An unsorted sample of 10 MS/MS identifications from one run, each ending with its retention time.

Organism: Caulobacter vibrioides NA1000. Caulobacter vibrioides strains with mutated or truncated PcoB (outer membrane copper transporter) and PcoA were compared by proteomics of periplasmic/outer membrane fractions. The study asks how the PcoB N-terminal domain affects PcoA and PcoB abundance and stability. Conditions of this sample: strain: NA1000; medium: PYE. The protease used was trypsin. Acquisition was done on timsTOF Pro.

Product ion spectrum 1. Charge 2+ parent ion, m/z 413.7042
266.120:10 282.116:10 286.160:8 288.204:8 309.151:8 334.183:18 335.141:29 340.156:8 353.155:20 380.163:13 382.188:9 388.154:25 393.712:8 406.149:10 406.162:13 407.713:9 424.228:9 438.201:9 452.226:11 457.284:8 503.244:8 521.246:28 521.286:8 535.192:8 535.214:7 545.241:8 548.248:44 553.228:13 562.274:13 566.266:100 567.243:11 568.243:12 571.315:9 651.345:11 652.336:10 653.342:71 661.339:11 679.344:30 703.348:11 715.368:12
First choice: AGHSVNLE, 0.95
Fragment matches: 266.12 is b3, 282.12 is GHS internal, 335.14 is b4-H2O, 353.16 is b4, 424.23 is a5, 452.23 is b5, 548.25 is b6-H2O, 566.27 is b6, 661.34 is b7-H2O, 679.34 is b7
tR = 17.8 min

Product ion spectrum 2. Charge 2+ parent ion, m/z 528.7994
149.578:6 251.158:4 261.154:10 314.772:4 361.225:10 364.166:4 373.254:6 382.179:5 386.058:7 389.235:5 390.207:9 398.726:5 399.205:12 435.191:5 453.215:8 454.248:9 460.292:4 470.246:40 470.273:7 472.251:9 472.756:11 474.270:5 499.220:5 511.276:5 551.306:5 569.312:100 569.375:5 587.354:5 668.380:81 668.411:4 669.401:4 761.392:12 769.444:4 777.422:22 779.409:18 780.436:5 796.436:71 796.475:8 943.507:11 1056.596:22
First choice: IFQVVASHR, 0.99
Fragment matches: 261.15 is b2, 361.23 is a3, 382.18 is y3-NH3, 390.21 is y7-NH3++, 398.73 is y7++, 399.21 is y3, 453.22 is y4-NH3, 470.25 is y4, 470.27 is b4-H2O, 472.25 is y8++, 474.27 is FQVV internal, 551.31 is y5-H2O, 569.31 is y5, 587.35 is b5, 668.38 is y6, 779.41 is y7-NH3, 796.44 is y7, 943.51 is y8, 1056.60 is prec
tR = 23.8 min

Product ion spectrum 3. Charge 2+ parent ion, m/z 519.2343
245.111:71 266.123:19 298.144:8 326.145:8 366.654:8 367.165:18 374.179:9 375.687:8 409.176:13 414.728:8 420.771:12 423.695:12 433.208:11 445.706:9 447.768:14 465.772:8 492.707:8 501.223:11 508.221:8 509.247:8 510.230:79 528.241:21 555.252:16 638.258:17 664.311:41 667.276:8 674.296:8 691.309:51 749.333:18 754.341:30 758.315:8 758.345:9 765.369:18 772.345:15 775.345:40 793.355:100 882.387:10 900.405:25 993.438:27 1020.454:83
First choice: HQTTSHTPE, 0.99
Fragment matches: 245.11 is y2, 266.12 is b2, 326.15 is TSH internal, 367.17 is b3, 445.71 is b8++, 510.23 is prec-H2O++, 555.25 is b5, 674.30 is b6-H2O, 754.34 is y7-H2O, 772.35 is y7, 775.35 is b7-H2O, 793.36 is b7, 882.39 is y8-H2O, 900.41 is y8
tR = 9.6 min

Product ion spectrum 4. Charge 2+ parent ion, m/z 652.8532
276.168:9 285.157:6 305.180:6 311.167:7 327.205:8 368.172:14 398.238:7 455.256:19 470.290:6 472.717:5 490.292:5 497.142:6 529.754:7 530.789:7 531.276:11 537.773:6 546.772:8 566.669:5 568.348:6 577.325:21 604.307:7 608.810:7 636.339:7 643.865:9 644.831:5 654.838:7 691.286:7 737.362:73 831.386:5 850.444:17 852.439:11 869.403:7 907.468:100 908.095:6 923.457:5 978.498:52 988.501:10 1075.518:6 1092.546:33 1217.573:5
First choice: VLNAGIC[Carbamidomethyl]STITR, 0.99
Fragment matches: 276.17 is y2, 327.21 is b3, 398.24 is b4, 455.26 is b5, 490.29 is y4, 537.77 is y10-H2O++, 546.77 is y10++, 568.35 is b6, 577.33 is y5, 737.36 is y6, 850.44 is y7, 907.47 is y8, 978.50 is y9, 1075.52 is y10-NH3, 1092.55 is y10
tR = 27.9 min

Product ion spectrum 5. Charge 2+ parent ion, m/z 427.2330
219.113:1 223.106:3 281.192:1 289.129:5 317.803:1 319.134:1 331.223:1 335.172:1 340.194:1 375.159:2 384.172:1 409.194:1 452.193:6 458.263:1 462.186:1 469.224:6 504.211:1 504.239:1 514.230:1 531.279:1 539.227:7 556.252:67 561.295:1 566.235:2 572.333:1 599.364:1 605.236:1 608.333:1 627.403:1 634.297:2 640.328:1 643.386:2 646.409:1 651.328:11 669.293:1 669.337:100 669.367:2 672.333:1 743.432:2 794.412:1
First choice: AIISYMR, 0.95
Fragment matches: 289.13 is y2-NH3, 335.17 is y5++, 452.19 is y3-NH3, 469.22 is y3, 539.23 is y4-NH3, 556.25 is y4, 651.33 is y5-H2O, 669.34 is y5
tR = 27.9 min

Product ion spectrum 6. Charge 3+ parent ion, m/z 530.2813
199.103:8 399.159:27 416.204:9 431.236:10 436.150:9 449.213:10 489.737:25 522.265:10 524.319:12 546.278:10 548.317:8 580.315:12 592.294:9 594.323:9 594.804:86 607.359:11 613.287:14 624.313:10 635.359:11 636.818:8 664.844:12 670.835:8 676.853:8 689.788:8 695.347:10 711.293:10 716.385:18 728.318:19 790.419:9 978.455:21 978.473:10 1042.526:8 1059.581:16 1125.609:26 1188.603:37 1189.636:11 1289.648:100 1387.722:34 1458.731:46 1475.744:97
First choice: ISVTPLHIDLTHNE, 0.99
Fragment matches: 399.16 is y3, 489.74 is y8++, 546.28 is y9++, 594.80 is y10++, 613.29 is y5, 636.82 is y11-NH3++, 711.29 is y6-NH3, 728.32 is y6, 978.47 is y8, 1188.60 is y10, 1289.65 is y11, 1458.73 is y13-NH3, 1475.74 is y13
tR = 39.1 min

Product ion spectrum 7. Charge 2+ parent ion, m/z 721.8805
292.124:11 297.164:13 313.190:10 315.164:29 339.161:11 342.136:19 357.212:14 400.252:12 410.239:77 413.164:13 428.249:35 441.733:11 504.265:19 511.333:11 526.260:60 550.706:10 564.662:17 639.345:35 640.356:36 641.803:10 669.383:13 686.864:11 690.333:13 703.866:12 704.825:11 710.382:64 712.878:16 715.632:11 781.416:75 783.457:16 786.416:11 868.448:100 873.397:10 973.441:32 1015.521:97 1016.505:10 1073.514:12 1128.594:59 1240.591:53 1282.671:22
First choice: AAATLFSAAILAHGE, 0.99
Fragment matches: 315.16 is b4, 342.14 is y3, 357.21 is AATL internal, 400.25 is a5, 410.24 is b5-H2O, 428.25 is b5, 526.26 is y5, 639.35 is y6, 710.38 is y7, 712.88 is prec-H2O++, 781.42 is y8, 786.42 is b9-H2O, 868.45 is y9, 1015.52 is y10, 1128.59 is y11, 1282.67 is y13-H2O
tR = 49.7 min

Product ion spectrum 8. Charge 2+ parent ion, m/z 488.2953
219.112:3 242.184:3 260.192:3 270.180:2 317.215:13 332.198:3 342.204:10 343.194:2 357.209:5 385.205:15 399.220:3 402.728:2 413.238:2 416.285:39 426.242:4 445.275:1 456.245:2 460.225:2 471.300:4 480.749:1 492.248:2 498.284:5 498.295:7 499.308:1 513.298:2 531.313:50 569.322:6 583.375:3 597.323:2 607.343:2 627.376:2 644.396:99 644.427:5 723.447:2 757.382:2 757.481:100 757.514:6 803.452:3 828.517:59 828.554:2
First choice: FAIIDVGLK, 0.99
Fragment matches: 219.11 is b2, 242.18 is y2-H2O, 260.19 is y2, 270.18 is VGL internal, 317.22 is y3, 332.20 is b3, 342.20 is IID internal, 385.21 is IDVG internal, 413.24 is AIID internal, 416.29 is y4, 445.28 is b4, 513.30 is y5-H2O, 531.31 is y5, 627.38 is y6-NH3, 644.40 is y6, 757.48 is y7, 828.52 is y8
tR = 45.5 min

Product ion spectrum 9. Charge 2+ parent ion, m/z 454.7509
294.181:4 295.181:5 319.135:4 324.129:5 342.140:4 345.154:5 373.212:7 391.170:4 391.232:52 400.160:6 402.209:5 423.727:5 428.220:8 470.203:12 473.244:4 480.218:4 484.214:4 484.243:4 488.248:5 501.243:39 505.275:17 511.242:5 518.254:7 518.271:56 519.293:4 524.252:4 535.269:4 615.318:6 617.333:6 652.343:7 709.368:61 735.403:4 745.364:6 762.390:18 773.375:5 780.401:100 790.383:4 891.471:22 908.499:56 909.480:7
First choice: KAGFNPFK, 0.99
Fragment matches: 294.18 is y2, 391.23 is y3, 488.25 is y4-NH3, 501.24 is b5-NH3, 505.28 is y4, 518.27 is b5, 615.32 is b6, 652.34 is y5, 709.37 is y6, 745.36 is b7-NH3, 762.39 is b7, 780.40 is y7, 908.50 is prec
tR = 24.9 min

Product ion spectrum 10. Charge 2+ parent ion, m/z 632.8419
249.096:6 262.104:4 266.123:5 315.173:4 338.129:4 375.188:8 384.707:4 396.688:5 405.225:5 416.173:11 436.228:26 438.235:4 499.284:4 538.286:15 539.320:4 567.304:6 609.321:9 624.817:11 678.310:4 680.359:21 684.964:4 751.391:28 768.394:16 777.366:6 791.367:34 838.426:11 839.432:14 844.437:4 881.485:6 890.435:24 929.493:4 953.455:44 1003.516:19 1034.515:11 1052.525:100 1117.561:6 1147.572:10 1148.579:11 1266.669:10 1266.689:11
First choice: LVVDSAAAYVEK, 0.99
Fragment matches: 538.29 is y4, 567.30 is b6-H2O, 609.32 is y5, 680.36 is y6, 751.39 is y7, 838.43 is y8, 953.46 is y9, 1034.52 is y10-H2O, 1052.53 is y10
tR = 29.6 min